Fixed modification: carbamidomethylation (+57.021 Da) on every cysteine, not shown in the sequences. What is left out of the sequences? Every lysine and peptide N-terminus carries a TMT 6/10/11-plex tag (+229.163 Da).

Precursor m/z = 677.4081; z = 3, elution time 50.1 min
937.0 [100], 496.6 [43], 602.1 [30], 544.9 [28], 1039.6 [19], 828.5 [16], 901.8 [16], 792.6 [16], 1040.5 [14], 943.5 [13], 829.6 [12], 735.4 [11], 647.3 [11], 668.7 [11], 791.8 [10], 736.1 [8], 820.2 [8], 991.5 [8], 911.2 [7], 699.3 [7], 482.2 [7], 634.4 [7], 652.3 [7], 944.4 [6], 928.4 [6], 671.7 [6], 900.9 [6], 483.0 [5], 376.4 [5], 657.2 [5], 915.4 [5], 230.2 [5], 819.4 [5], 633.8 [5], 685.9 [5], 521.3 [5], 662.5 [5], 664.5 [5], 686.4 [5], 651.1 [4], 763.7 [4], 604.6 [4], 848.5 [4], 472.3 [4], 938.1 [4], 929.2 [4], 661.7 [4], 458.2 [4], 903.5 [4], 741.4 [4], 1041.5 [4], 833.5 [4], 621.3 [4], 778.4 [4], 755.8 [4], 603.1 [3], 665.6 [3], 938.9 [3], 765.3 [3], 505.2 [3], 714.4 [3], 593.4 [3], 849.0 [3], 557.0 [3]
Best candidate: YQLKPNPAVLICR
Certainty: 99%
Modified residues: only the fixed ones
Chemical formula: C87[13C]8H158N22[15N]2O22S
Backbone bonds with an ion: 8 of 12
Source protein: Malate synthase A (aceB, P08997)
Position in protein: 154-166
Taxon: Escherichia coli
Precursor neutral mass: 2029.202 Da
Residues whose order the peaks leave open: Y1-Q2, P7-A8, I11-R13
Interpreted peaks:
937.0 [100] "?", 496.6 [43] "b4^2", 602.1 [30] "b6^2", 544.9 [28] "b5^2", 1039.6 [19] "y9", 828.5 [16] "y7", 901.8 [16] "?", 792.6 [16] "?", 1040.5 [14] "y9 M+1", 943.5 [13] "?", 829.6 [12] "?", 735.4 [11] "b9^2", 647.3 [11] "?", 668.7 [11] "?", 791.8 [10] "b10^2", 736.1 [8] "?", 820.2 [8] "?", 991.5 [8] "b4", 911.2 [7] "?", 699.3 [7] "?", 482.2 [7] "?", 634.4 [7] "b3", 652.3 [7] "?", 944.4 [6] "?", 928.4 [6] "?", 671.7 [6] "?", 900.9 [6] "?", 483.0 [5] "?", 376.4 [5] "?", 657.2 [5] "?", 915.4 [5] "?", 230.2 [5] "?", 819.4 [5] "?", 633.8 [5] "?", 685.9 [5] "b8^2", 521.3 [5] "b2", 662.5 [5] "?", 664.5 [5] "?", 686.4 [5] "?", 651.1 [4] "?", 763.7 [4] "?", 604.6 [4] "?", 848.5 [4] "?", 472.3 [4] "?", 938.1 [4] "?", 929.2 [4] "?", 661.7 [4] "?", 458.2 [4] "?", 903.5 [4] "?", 741.4 [4] "?", 1041.5 [4] "?", 833.5 [4] "?", 621.3 [4] "?", 778.4 [4] "?", 755.8 [4] "?", 603.1 [3] "?", 665.6 [3] "?", 938.9 [3] "?", 765.3 [3] "?", 505.2 [3] "?", 714.4 [3] "?", 593.4 [3] "?", 849.0 [3] "?", 557.0 [3] "?"

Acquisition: The sample was sourced from Escherichia coli. The sample: strain: DH5-alpha; material: cell lysate digest; medium: LB broth. Digest: trypsin. The measurements used Orbitrap Fusion as the mass spectrometer and CID for fragmentation. The fragment scans are low resolution (about ±0.5 m/z).